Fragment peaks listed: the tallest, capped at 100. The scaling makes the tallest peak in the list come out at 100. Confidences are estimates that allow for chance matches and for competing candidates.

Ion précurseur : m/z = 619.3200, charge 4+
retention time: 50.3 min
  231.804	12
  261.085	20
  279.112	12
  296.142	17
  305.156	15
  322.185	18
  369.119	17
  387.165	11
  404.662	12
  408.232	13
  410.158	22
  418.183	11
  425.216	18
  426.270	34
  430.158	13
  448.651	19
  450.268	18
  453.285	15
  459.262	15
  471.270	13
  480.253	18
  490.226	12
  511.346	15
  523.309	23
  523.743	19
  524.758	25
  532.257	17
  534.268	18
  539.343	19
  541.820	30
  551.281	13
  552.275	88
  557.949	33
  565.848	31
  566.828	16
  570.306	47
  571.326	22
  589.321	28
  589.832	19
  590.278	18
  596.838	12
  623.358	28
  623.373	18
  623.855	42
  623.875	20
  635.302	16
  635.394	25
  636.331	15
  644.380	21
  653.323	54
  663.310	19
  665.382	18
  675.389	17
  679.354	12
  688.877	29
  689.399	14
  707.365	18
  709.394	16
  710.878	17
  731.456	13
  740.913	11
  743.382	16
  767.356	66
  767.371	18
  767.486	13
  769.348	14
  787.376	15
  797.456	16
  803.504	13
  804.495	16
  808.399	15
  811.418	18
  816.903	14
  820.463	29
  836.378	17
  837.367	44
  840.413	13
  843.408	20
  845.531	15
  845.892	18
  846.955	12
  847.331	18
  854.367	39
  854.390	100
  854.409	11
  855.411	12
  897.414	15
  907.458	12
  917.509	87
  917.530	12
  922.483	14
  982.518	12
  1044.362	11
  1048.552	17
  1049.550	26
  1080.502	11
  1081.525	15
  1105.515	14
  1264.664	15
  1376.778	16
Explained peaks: {"322.185": "y2", "552.275": "y4", "653.323": "y5", "767.371": "y6", "854.409": "y7", "426.270": "b4", "565.848": "b11 2+", "623.373": "b12 2+", "1376.778": "b13", "688.877": "b13 2+", "305.156": "y2-NH3", "534.268": "y4-H2O", "836.378": "y7-H2O", "837.367": "y7-NH3", "1080.502": "y9-H2O", "845.892": "y15-H2O 2+", "845.531": "b8-H2O", "408.232": "int(RPPG)", "623.875": "b12 2+ isotope", "855.411": "y7 isotope"}
Plausible peptides: {"SLKPLARPPGLDMPFSNTTEFR": "90%"}
Modifications: none; Formula: C111H176N30O32S; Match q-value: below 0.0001; Residues the ladder does not order: S1-P4, L5-L11, P14-F15, T19-E20, F21-R22

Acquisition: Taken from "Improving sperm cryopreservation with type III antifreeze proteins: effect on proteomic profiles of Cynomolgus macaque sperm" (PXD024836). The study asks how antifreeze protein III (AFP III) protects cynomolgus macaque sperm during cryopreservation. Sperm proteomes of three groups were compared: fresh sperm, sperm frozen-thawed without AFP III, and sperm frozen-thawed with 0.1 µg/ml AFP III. Sample conditions: organism: Macaca fascicularis; material: sperm. Digestion: trypsin. Data were collected on timsTOF Pro.